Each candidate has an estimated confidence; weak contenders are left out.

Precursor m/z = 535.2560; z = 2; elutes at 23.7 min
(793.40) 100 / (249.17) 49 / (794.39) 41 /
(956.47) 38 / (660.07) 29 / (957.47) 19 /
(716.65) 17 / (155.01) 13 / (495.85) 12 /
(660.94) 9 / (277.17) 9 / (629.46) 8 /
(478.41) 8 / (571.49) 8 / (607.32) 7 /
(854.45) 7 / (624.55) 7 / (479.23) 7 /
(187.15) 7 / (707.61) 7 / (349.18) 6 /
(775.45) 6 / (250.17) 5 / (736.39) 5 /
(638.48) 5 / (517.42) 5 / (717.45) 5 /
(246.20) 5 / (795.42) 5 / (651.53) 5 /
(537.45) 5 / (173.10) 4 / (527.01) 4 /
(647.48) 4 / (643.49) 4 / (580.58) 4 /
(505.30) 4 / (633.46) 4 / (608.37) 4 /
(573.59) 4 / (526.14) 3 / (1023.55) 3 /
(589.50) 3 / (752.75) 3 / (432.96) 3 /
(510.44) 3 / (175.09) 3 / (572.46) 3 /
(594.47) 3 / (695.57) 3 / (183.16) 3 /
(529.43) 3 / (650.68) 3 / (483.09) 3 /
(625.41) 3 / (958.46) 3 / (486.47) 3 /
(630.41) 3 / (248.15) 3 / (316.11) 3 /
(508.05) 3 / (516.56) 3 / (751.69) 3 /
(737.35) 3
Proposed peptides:
#1 LYGEEETTK, 0.99
Modified residues: none | Mass error: -0.1 ppm | Cleavages seen: 7 of 8 | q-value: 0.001 | Precursor neutral mass: 1068.497 Da | Residues whose order the peaks leave open: T8-K9
Matched peaks: 248.15 [y2 +TK], 349.18 [y3 +T], 478.41 [y4 +E], 607.32 [y5 +E], 736.39 [y6 +E], 793.40 [y7 +G], 956.47 [y8 +Y], 277.17 [b2 +LY], 775.45 [y7-H2O], 316.11 [b3-H2O], 249.17 [a2], 608.37 [y5 M+1], 737.35 [y6 M+1], 794.39 [y7 M+1], 957.47 [y8 M+1]

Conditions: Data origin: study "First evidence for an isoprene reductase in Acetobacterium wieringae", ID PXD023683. Experimental condition: organism: enrichment culture (Acetobacterium wieringae and Comamonas sp.); material: cells; medium: H2/bicarbonate minimal medium; treatment: no isoprene; time: 10 days. Digestion enzyme: trypsin. MS2 spectra: HCD, acquired on Orbitrap Fusion Lumos. Fragments were measured at unit resolution, so match them within 0.5 m/z.